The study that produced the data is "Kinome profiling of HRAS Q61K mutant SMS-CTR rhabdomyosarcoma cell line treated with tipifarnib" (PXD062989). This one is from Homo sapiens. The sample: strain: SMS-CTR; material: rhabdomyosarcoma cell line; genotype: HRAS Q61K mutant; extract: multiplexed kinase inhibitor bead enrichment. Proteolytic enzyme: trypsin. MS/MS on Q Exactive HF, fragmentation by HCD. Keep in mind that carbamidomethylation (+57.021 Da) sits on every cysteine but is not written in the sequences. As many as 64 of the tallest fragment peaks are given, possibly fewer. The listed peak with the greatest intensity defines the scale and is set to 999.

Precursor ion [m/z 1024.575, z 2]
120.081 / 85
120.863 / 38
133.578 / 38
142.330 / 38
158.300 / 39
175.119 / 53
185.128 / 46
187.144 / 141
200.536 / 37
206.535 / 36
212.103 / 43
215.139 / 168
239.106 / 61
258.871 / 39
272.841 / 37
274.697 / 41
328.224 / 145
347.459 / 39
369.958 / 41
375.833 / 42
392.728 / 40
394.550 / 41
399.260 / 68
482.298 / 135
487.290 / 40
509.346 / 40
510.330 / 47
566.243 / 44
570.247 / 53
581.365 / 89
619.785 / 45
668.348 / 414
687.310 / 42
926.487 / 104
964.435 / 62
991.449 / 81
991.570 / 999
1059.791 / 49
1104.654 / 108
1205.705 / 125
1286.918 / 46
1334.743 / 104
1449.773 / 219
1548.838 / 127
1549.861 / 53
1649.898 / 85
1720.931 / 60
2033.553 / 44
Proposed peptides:
#1 TLLATVDETIPLLPASTHR | very strong
PTMs: none | Formula: C91H154N24O29 | Monoisotopic mass: 2047.1314 Da | Share of listed intensity explained: 70% | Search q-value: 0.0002 | From protein: Focal adhesion kinase 1 (PTK2, Q05397) | Position in protein: 963-981 | Observed mass: 2047.135 Da | Residues the ladder does not order: T1-L2, P11-L13, P14-H18
Matched peaks:
ion	m/z
y1	175.119
y6	668.348
y9	991.570
y10	1104.654
y11	1205.705
y12	1334.743
y13	1449.773
y14	1548.838
y15	1649.898
y16	1720.931
b2	215.139
b3	328.224
b4	399.260
b5-H2O	482.298
b6-H2O	581.365
b9-H2O	926.487
a2	187.144
internal-LA	185.128